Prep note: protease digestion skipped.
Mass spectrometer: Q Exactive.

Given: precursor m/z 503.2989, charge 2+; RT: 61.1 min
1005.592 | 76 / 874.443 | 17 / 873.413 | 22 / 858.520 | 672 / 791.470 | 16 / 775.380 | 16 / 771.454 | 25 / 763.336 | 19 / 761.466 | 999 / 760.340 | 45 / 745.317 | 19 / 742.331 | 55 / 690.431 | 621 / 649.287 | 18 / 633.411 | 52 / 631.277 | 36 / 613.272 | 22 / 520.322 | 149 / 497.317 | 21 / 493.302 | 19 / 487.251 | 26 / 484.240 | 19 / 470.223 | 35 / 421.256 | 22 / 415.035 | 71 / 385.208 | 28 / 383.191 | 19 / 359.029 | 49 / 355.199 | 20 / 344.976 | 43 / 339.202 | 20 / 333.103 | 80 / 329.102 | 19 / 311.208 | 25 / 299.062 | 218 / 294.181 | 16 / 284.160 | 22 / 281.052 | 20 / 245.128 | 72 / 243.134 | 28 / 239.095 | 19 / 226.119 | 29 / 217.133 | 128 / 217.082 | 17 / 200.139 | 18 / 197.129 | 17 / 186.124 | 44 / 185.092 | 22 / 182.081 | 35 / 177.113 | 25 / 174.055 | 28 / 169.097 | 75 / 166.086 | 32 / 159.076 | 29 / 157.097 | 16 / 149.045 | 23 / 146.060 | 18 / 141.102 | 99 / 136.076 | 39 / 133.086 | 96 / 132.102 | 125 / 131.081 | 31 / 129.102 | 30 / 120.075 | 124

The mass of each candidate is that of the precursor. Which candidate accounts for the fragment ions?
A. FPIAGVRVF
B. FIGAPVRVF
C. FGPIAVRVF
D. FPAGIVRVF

D: FPAGIVRVF.

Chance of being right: 99%
What each peak is: PA-28 internal 141.10 | y1 166.09 | PA internal 169.10 | a2 217.13 | PAG internal 226.12 | b2 245.13 | PAGI internal 339.20 | y3 421.26 | y4 520.32 | y5 633.41 | y6 690.43 | y7 761.47 | y8 858.52 | parent 1005.59